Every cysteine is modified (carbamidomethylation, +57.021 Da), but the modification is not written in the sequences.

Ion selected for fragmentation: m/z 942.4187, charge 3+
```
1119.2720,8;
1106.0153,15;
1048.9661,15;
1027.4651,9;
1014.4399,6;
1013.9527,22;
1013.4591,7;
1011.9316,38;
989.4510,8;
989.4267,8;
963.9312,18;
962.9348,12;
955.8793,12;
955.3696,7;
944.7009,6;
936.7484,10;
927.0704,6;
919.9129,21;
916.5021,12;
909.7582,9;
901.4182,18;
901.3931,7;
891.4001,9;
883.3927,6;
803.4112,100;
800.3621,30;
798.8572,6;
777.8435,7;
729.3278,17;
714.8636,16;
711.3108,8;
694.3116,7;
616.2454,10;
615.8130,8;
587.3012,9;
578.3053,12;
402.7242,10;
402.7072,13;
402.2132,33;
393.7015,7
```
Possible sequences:
1) EVEEELATSGGQS[Phospho]PTGEQIPQFQQR (fair, 80%)
2) EVEEELATS[Phospho]GGQSPTGEQIPQFQQR (speculative, 10%)
Protein: Microtubule-actin cross-linking factor 1, isoforms 6/7 (MACF1, O94854) | Observed mass: 2824.234 Da
Peak annotations (first sequence): y4 = 578.31, y6 = 803.41, y6(2+) = 402.21, y7 = 916.50, y9(2+) = 587.30, y10(2+) = 615.81, y12(2+) = 714.86, y17(2+) = 962.93, y18(2+) = 1013.46, y19(2+) = 1048.97, b5 = 616.25, b6 = 729.33, b7 = 800.36, b8 = 901.42, y6-NH3(2+) = 393.70, b6-H2O = 711.31, b8-H2O = 883.39, b10-H2O = 1027.47, precursor-H3PO4(3+) = 909.76, precursor-NH3(3+) = 936.75

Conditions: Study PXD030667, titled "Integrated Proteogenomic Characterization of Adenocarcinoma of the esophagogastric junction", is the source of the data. The sample derives from Homo sapiens. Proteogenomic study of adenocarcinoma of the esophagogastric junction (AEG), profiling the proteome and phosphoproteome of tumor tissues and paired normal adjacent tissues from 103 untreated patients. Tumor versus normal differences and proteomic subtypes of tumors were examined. The proteins had been digested by trypsin. Instrument for these spectra: autoflex.